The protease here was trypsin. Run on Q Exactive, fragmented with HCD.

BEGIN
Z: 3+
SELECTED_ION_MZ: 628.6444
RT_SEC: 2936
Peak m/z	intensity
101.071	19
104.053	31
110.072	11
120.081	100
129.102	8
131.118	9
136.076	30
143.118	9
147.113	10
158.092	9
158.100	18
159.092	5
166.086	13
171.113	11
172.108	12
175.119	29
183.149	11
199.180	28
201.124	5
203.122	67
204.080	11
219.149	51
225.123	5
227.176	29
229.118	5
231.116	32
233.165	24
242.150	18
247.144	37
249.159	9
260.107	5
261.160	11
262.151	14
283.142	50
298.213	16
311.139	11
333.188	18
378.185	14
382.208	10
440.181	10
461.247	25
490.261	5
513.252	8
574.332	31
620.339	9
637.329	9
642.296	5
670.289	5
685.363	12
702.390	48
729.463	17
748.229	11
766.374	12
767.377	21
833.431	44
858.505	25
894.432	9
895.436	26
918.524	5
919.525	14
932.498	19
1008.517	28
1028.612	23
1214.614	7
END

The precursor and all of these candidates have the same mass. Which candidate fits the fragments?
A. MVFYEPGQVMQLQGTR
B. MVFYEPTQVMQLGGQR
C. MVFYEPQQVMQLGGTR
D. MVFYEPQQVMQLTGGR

Candidate A.

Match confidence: very strong, 99%
Identified fragments:
| m/z | ion |
|---|---|
| 101.071 | imm Q |
| 104.053 | imm M |
| 120.081 | imm F |
| 136.076 | imm Y |
| 158.092 | y1-NH3 |
| 175.119 | y1 |
| 203.122 | a2 |
| 219.149 | int. VF-CO |
| 231.116 | b2 |
| 242.150 | int. QL |
| 247.144 | int. VF |
| 260.107 | int. MQ |
| 283.142 | int. PGQ |
| 311.139 | int. FY |
| 333.188 | y3 |
| 378.185 | b3 |
| 382.208 | int. PGQV |
| 440.181 | int. FYE |
| 461.247 | y4 |
| 513.252 | int. PGQVM |
| 574.332 | y5 |
| 642.296 | a5 |
| 670.289 | b5 |
| 685.363 | y6-NH3 |
| 702.390 | y6 |
| 833.431 | y7 |
| 932.498 | y8 |